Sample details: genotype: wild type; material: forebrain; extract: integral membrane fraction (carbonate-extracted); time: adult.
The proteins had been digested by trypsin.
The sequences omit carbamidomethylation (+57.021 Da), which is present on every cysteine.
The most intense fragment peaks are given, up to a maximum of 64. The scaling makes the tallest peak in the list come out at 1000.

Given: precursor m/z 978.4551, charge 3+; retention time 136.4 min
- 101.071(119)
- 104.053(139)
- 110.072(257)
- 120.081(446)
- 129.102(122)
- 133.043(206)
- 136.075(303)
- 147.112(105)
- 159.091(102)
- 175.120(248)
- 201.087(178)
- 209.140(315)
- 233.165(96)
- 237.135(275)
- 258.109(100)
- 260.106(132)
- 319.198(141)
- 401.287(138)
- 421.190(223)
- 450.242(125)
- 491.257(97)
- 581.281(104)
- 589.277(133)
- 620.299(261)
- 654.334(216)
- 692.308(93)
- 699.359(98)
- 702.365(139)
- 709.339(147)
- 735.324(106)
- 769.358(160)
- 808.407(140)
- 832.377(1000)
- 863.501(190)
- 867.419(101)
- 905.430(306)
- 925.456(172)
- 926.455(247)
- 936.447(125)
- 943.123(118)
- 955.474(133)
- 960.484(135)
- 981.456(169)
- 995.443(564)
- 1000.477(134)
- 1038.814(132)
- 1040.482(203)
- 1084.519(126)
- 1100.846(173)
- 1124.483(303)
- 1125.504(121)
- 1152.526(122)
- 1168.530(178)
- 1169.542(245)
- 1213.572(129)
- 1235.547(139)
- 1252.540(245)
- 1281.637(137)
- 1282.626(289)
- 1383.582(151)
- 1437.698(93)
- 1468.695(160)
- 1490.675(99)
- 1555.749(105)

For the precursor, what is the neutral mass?
Using (m/z − 1.00728) × 3, the mass is 2932.343 Da.

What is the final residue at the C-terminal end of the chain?
Residue: arginine (R).

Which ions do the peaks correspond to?
y7 = 832.377, y8 = 995.443, immonium F = 120.081, y9 = 1124.483, immonium Y = 136.075, y5 = 620.299, y1 = 175.120, y10 = 1252.540, b3 = 421.190, immonium C(cam) = 133.043, y11 = 1383.582, b6 = 702.365, immonium M = 104.053, b5 = 589.277, immonium Q = 101.071, y6 = 735.324, y4 = 491.257, a2 = 233.165, b13 = 1437.698

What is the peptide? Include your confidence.
FLCPAIM(ox)SPSLFGLMQEYPDEQTSR
Match confidence: fairly high
Apparently also in the isolation window: EALSSWLQDGVDGFQFR (2+), giving b2 = 201.087, y3 = 450.242, y5 = 654.334, y6 = 769.358, y8 = 925.456, y9 = 1040.482, y10 = 1168.530